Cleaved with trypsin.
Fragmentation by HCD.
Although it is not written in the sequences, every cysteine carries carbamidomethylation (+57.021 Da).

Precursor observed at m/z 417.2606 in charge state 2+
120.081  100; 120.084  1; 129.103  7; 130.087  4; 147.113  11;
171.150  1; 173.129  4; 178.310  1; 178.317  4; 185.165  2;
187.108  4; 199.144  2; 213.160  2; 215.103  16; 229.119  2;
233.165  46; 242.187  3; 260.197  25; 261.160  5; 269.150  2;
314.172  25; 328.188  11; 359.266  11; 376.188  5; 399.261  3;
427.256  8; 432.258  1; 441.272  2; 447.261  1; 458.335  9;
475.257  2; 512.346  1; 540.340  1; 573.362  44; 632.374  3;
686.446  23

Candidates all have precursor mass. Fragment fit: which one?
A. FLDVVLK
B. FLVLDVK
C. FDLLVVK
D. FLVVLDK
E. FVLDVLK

FLDVVLK, labeled A. Totals of matched b and y ions: 9 for A, 4 for B, 4 for C, 4 for D and 5 for E.

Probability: 0.99
Ions assigned: Imm-F = 120.081; a2 = 233.165; y5 = 573.362; internal DVV = 314.172; y2 = 260.197; y6 = 686.446; internal DV = 215.103; y1 = 147.113; internal LDV = 328.188; y3 = 359.266; y4 = 458.335; internal LDVV = 427.256; y1-H2O = 129.103; b2 = 261.160; b3 = 376.188; y1-NH3 = 130.087; internal DV-CO = 187.108; y2-H2O = 242.187; internal VV = 199.144; internal VL = 213.160; internal LD = 229.119; internal VL-CO = 185.165; b4 = 475.257; a4 = 447.261; internal VV-CO = 171.150